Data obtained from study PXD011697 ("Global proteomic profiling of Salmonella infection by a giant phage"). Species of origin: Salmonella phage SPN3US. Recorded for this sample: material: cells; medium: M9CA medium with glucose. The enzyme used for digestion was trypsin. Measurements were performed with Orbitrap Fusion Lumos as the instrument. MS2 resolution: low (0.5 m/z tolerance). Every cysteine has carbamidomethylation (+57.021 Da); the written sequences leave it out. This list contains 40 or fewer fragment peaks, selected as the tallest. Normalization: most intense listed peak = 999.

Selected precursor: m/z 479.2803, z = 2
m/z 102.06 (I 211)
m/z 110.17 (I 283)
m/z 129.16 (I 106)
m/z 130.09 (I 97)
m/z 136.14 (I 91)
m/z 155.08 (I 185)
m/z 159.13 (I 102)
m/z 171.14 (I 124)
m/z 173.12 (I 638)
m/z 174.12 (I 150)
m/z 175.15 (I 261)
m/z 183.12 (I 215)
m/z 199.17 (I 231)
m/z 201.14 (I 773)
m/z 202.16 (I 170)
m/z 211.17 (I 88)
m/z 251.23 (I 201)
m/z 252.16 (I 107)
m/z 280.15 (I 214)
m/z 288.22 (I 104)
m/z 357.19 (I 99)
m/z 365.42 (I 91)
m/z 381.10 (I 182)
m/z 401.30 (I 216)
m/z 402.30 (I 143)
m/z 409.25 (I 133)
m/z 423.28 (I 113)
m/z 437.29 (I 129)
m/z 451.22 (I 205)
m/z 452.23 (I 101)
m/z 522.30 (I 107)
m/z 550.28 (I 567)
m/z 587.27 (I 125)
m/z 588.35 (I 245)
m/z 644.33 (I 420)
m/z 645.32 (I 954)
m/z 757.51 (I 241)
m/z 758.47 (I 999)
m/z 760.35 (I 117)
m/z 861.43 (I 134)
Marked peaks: 175.15 -> y1 +R, 288.22 -> y2 +I, 401.30 -> y3 +L, 587.27 -> y4 +W, 644.33 -> y5 +G, 757.51 -> y6 +L, 201.14 -> b2 +AE, 183.12 -> b2-18, 173.12 -> a2, 159.13 -> imm(W)
Likeliest peptide: AELGWLIR 99%
Modifications: none
Chemical formula: C45H72N12O11
Theoretical neutral mass: 956.5444 Da
Explained intensity: 32%
Backbone bonds with an ion: 6 of 7
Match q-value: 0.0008
Stretches of unproven order: A1-E2